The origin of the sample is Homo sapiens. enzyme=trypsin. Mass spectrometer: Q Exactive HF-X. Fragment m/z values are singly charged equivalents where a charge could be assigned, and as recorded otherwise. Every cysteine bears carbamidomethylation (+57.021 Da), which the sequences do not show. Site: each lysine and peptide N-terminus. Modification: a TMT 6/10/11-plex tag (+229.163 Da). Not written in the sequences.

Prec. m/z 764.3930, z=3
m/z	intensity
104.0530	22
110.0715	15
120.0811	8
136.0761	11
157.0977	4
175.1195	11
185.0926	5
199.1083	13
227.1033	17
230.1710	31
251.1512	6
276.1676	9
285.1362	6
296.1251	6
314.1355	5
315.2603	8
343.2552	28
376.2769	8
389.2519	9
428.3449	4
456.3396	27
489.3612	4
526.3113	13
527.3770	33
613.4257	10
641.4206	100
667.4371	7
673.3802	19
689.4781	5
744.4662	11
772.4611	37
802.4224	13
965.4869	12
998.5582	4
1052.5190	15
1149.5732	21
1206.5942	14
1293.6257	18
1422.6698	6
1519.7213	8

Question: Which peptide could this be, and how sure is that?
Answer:
1. LIANMPESGPSYEFHLTR (very strong, 99%)

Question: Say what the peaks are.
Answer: 104.0530 -> immonium M | 110.0715 -> immonium H | 120.0811 -> immonium F | 136.0761 -> immonium Y | 157.0977 -> int PS-CO | 175.1195 -> y1 | 185.0926 -> int PS | 199.1083 -> int PE-CO | 227.1033 -> int PE | 230.1710 -> tag ion | 251.1512 -> int HL | 276.1676 -> y2 | 285.1362 -> int FH | 296.1251 -> int PES-H2O | 314.1355 -> int PES | 315.2603 -> a1 | 343.2552 -> b1 | 389.2519 -> y3 | 428.3449 -> a2 | 456.3396 -> b2 | 526.3113 -> y4 | 527.3770 -> b3 | 613.4257 -> a4 | 641.4206 -> b4 | 673.3802 -> y5 | 744.4662 -> a5 | 772.4611 -> b5 | 802.4224 -> y6 | 965.4869 -> y7 | 998.5582 -> b7 | 1052.5190 -> y8 | 1149.5732 -> y9 | 1206.5942 -> y10 | 1293.6257 -> y11 | 1422.6698 -> y12 | 1519.7213 -> y13

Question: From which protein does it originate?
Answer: ERO1-like protein alpha (ERO1A, Q96HE7), residues 420 to 437.

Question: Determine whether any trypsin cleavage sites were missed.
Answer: Missed cleavages: none.